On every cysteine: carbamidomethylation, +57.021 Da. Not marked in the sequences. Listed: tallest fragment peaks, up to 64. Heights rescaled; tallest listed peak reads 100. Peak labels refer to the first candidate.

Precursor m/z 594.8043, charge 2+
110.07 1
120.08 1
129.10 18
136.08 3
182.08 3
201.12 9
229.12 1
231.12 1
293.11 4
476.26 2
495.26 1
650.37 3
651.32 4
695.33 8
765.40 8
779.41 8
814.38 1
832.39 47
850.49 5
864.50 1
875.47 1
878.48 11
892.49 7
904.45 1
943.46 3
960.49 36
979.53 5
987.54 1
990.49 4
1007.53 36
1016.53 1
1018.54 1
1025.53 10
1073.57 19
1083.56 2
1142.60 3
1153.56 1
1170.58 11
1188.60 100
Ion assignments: 182.08 -> y1+ +Y | 695.33 -> y5+ | 832.39 -> y6+ +H | 960.49 -> y7+ +K | 1073.57 -> y8+ +L | 229.12 -> b2+ +DL | 650.37 -> b5+ +KHR | 765.40 -> b6+ +D | 878.48 -> b7+ +L | 1007.53 -> b8+ +E | 293.11 -> y2-H2O+ | 814.38 -> y6-H2O+ | 943.46 -> y7-NH3+ | 476.26 -> b4-H2O+ | 990.49 -> b8-NH3+ | 495.26 -> b8-H2O++ | 201.12 -> a2+ | 850.49 -> a7+ | 979.53 -> a8+ | 1188.60 -> p+ | 110.07 -> imm. H | 136.08 -> imm. Y
Putative IDs:
1. DLKHRDLEY | near certain, 99%
Theoretical neutral mass: 1187.5935 Da
Intensity explained: 81%

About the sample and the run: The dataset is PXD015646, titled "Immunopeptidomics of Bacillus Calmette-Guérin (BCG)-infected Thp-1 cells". Sample conditions: organism: Homo sapiens infected with Mycobacterium bovis BCG; strain: THP-1; material: macrophage-like cells (PMA-differentiated); treatment: infection with BCG-GFP; extract: HLA class I-bound peptides (W6/32 immunoprecipitation); fraction: pooled even HPLC fractions. The experiment did not involve protease digestion of the sample. Instrument | Orbitrap Fusion Lumos.